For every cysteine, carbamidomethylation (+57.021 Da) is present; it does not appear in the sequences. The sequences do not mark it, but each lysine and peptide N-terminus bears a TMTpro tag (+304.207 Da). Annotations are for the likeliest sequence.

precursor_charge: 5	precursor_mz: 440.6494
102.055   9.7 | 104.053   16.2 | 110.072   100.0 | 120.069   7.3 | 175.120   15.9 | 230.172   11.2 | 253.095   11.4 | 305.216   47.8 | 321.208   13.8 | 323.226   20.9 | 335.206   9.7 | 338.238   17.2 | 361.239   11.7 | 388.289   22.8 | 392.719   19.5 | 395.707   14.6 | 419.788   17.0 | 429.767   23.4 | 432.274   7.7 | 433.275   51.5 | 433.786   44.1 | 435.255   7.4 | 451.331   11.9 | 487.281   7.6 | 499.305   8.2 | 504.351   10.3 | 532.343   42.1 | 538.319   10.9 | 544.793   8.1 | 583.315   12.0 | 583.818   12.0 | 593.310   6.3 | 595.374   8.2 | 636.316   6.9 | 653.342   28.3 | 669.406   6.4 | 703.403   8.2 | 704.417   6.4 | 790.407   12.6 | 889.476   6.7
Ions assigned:
m/z 102.055: immonium E
m/z 104.053: immonium M
m/z 110.072: immonium H
m/z 175.120: y1
m/z 305.216: tag ion
m/z 361.239: y3++
m/z 429.767: y4++
m/z 433.786: b2++
m/z 487.281: y5++
m/z 499.305: b3++
m/z 544.793: y6++
m/z 593.310: y7-NH3++
Top candidate: EKMNDDHNKR
ID confidence: 0.99
Not ruled out: none found
Chemical formula: C74[13C]21H158N22[15N]6O28S
Share of listed intensity explained: 42%
Source protein: Liprin-alpha-3 (Ppfia3, P60469)
Species: Mus musculus
Precursor neutral mass: 2198.211 Da
Stretches of unproven order: E1-K2, N8-K9

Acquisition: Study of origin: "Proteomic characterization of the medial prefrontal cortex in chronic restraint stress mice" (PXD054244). In terms of species, the sample is from Mus musculus. Sample conditions: material: medial prefrontal cortex. Peptides were generated by digestion with trypsin. The peptides were measured on Orbitrap Fusion Lumos.